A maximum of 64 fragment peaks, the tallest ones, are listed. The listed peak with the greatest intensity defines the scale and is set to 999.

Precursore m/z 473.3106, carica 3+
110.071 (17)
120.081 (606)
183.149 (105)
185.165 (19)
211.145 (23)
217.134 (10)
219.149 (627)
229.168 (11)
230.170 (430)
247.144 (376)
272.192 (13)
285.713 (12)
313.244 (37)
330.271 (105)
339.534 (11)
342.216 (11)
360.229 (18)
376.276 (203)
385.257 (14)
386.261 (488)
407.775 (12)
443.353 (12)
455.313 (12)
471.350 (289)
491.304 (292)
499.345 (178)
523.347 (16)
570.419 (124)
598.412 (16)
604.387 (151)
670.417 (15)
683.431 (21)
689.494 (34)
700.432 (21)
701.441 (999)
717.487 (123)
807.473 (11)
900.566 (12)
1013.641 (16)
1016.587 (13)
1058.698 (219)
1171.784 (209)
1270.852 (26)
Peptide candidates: {"FVIK[TMT6plex]PIDK[TMT6plex]": 0.99}
Formula: C63[13C]8H118N12[15N]2O15
Calculated mass: 1416.9110 Da
Mass error: -0.7 ppm
Bond coverage: 7 of 7
Observed mass: 1416.910 Da
Order not shown by the fragments: none
Matched peaks: 376.276 = y1, 491.304 = y2, 604.387 = y3, 701.441 = y4, 1058.698 = y5, 1171.784 = y6, 1270.852 = y7, 247.144 = b2, 360.229 = b3, 717.487 = b4, 407.775 = b5^2+, 683.431 = y4-18, 342.216 = b3-18, 455.313 = b6-18^2+, 219.149 = a2, 689.494 = a4, 183.149 = internal-PI-28, 211.145 = internal-PI, 443.353 = internal-IK[TMT6plex]-28, 471.350 = internal-IK[TMT6plex], 570.419 = internal-VIK[TMT6plex], 120.081 = imm F, 230.170 = tag ion

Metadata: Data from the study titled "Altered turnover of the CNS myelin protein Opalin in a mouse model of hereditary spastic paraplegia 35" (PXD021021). The sample derives from Mus musculus. Sample details: material: brain myelin; mixed conditions: wild type and FA2H knockout at 6, 13 and 17 months. The proteins underwent trypsin digestion. Measurements were performed with LTQ Orbitrap Velos as the instrument. The software merged each recognised isotope cluster into one peak at charge 1.